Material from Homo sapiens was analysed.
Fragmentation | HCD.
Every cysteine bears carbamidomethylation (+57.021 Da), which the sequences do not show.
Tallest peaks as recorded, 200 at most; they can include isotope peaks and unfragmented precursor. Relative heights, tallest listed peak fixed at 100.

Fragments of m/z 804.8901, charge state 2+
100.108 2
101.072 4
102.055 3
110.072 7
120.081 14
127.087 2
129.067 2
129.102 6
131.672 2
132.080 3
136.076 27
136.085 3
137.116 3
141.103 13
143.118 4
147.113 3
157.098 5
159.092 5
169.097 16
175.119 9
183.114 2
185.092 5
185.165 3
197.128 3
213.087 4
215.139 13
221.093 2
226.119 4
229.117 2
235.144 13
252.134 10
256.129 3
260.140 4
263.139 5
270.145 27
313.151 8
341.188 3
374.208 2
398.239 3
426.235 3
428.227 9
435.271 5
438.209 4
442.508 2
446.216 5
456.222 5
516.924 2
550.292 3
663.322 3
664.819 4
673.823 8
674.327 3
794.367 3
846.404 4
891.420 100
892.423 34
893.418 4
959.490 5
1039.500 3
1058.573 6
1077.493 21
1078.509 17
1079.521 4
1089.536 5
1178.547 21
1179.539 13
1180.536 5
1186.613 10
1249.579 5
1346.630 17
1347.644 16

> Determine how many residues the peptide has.
Peptide length = 13 residues.

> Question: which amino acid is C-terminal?
Arginine, symbol R.

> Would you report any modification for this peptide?
No, there is none to report.

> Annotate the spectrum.
891.420 → y7
892.423 → y7 isotope
136.076 → immonium Y
270.145 → PAT internal
1178.547 → y9
1077.493 → y8
1346.630 → y11
169.097 → PA internal
1347.644 → y11 isotope
120.081 → immonium F
235.144 → a2
141.103 → PA-CO internal
252.134 → PAT-H2O internal
175.119 → y1
673.823 → y11++
159.092 → immonium W
446.216 → y7++
263.139 → b2
1249.579 → y10
435.271 → y3
456.222 → PATW internal
893.418 → y7 2nd isotope
664.819 → y11-H2O++
550.292 → y4
102.055 → immonium E
794.367 → y6
674.327 → y11++ isotope
229.117 → DI internal

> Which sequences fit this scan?
VYPATWPEDDIFR
Assignment confidence: high, 99%
Other candidates: -

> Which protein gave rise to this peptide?
Lathosterol oxidase (SC5D, O75845), residues 17 to 29.

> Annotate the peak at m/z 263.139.
The identity of the m/z 263.139 peak is b2: the first 2 residues (VY), charge 1+.

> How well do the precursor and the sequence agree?
From the calculated m/z, 804.8883, an error of +2.3 ppm follows.

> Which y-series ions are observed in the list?
y1, y3, y4, y6, y7, y8, y9, y10 and y11.